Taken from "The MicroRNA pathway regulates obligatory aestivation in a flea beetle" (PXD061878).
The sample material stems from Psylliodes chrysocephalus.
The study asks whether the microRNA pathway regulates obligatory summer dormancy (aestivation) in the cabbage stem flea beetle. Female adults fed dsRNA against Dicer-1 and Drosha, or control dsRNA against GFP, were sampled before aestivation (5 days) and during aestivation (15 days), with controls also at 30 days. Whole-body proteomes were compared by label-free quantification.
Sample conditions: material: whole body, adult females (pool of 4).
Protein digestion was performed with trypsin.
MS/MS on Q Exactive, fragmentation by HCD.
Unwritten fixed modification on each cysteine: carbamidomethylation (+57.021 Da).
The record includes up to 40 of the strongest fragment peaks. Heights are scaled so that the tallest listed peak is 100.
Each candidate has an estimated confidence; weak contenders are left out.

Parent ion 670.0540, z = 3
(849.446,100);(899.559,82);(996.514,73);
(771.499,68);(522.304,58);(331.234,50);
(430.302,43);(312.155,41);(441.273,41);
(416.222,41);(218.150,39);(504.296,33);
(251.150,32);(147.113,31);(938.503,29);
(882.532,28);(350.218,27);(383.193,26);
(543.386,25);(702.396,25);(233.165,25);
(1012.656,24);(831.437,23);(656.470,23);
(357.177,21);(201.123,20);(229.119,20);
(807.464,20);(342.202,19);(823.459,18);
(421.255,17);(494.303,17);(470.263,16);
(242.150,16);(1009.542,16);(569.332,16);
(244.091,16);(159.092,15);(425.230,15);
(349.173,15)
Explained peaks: 147.113 is y1 +K, 218.150 is y2 +A, 331.234 is y3 +I, 430.302 is y4 +V, 543.386 is y5 +I, 656.470 is y6 +L, 771.499 is y7 +D, 899.559 is y8 +Q, 251.150 is b2 +LH, 350.218 is b3 +V, 421.255 is b4 +A, 522.304 is b5 +T, 849.446 is b8 +PTE, 425.230 is b8++, 996.514 is b9 +F, 201.123 is y2-NH3, 882.532 is y8-NH3, 441.273 is y8-H2O++, 504.296 is b5-H2O, 702.396 is b7-H2O, 831.437 is b8-H2O, 416.222 is b8-H2O++, 229.119 is int. DL, 242.150 is int. LQ, 244.091 is int. QD, 342.202 is int. DLI, 357.177 is int. LQD, 470.263 is int. LQDL
Likeliest peptide: LHVATPTEFLQDLIVIAK, near certain, 99%
Modified residues: none
Elemental formula: C94H154N22O26
Matched intensity: 79%
Backbone bonds with an ion: 14 of 17
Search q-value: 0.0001
Source protein: Vitellogenin domain-containing protein (PSYICH_LOCUS4632, A0A9P0G871)
Organism: Psylliodes chrysocephalus
Observed mass: 2007.140 Da
Residues the ladder does not order: L1-H2, P6-E8